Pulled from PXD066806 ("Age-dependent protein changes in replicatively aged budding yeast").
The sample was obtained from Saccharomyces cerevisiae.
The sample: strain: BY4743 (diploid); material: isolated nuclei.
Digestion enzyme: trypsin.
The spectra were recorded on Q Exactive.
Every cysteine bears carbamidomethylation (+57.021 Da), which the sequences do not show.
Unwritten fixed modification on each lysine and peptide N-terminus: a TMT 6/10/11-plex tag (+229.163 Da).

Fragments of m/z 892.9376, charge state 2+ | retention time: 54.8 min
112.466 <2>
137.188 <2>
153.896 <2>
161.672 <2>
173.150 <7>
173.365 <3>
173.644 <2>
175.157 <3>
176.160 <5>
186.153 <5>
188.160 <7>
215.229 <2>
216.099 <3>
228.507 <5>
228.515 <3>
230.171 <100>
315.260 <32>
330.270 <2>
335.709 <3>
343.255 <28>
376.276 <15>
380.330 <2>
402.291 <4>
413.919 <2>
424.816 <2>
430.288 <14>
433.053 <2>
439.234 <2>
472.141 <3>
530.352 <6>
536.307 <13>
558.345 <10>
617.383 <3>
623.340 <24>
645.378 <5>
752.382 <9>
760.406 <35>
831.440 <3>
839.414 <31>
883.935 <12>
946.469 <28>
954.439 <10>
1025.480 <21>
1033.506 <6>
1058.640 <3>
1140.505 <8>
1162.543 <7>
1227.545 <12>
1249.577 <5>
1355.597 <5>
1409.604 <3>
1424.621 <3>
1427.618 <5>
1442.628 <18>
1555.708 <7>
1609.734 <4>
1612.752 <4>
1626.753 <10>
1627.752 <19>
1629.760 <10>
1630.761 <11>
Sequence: ISQSDADSESCK
P(correct): 99%
Modified residues: only the fixed ones
Elemental formula: C66[13C]8H123N17[15N]2O29S
Monoisotopic mass: 1783.8664 Da
Mass error: -3.2 ppm
Explained intensity: 77%
Backbone bonds with an ion: 11 of 11
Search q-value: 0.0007
Organism: Saccharomyces cerevisiae
Precursor neutral mass: 1783.861 Da
Specificity: one end was not made by the enzyme
Order taken from the database: none
Marked peaks: y1 (376.276) | y2 (536.307) | y3 (623.340) | y4 (752.382) | y5 (839.414) | y6 (954.439) | y7 (1025.480) | y8 (1140.505) | y9 (1227.545) | y10 (1355.597) | y11 (1442.628) | b1 (343.255) | b2 (430.288) | b3 (558.345) | b4 (645.378) | b5 (760.406) | b6 (831.440) | b7 (946.469) | b8 (1033.506) | b9 (1162.543) | b10 (1249.577) | b11 (1409.604) | y11-H2O (1424.621) | a1 (315.260) | a2 (402.291) | a3 (530.352) | a4 (617.383) | prec-H2O 2+ (883.935) | internal-SQ (216.099) | whole tag (230.171)